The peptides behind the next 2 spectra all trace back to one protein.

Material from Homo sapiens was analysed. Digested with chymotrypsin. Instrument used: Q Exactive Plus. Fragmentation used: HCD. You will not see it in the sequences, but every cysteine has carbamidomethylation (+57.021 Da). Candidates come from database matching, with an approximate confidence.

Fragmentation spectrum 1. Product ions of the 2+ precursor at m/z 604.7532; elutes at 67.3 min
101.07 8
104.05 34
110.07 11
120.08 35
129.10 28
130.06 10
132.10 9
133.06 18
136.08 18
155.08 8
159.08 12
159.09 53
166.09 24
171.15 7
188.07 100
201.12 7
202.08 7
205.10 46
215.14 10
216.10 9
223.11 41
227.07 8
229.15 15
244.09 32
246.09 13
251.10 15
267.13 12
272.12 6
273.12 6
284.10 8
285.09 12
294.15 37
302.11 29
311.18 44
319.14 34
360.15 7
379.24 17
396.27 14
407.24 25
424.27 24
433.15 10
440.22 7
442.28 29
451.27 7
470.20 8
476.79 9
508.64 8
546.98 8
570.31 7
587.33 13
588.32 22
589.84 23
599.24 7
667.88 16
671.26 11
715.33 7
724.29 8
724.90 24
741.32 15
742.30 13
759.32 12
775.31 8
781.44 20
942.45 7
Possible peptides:
- TGNSGAEAAMNW 99%
Ion assignments:
205.10: y1
319.14: y2
159.08: b2
273.12: b3
360.15: b4
759.32: b9
302.11: y2-NH3
433.15: y3-NH3
775.31: y7-NH3
470.20: b6-H2O
599.24: b7-H2O
671.26: b8-NH3
741.32: b9-H2O
742.30: b9-NH3
216.10: int(SGA)
272.12: int(AEA)
104.05: immonium M
159.09: immonium W

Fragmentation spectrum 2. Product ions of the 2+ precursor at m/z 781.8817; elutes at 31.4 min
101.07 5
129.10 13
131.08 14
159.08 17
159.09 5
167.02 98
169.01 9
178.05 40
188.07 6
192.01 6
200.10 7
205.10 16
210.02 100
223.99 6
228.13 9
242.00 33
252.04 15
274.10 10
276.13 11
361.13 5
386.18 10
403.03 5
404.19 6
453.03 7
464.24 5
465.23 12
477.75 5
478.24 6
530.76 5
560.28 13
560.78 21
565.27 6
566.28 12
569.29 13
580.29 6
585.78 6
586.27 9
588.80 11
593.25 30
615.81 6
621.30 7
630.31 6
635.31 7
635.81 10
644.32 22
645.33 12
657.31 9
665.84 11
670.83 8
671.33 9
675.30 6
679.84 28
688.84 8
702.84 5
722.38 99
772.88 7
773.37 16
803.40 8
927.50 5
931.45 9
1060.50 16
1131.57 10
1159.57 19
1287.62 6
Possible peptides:
- SADSASRKQEVQAW 99%
Ion assignments:
205.10: y1
276.13: y2
404.19: y3
1131.57: y9
645.33: y11++
702.84: y12++
159.08: b2
274.10: b3
361.13: b4
675.30: b7
803.40: b8
931.45: b9
1060.50: b10
530.76: b10++
1159.57: b11
580.29: b11++
1287.62: b12
644.32: b12++
679.84: b13++
386.18: y3-H2O
635.31: b12-H2O++
635.81: b12-NH3++
670.83: b13-H2O++
671.33: b13-NH3++
131.08: a2
772.88: precursor-H2O++
773.37: precursor-NH3++
101.07: immonium Q
159.09: immonium W

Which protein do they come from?
Ubiquitin carboxyl-terminal hydrolase 5 (USP5, P45974).

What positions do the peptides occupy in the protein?
SADSASRKQEVQAW (156-169), TGNSGAEAAMNW (680-691).

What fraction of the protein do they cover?
In residues: 26 of 858, or 3%.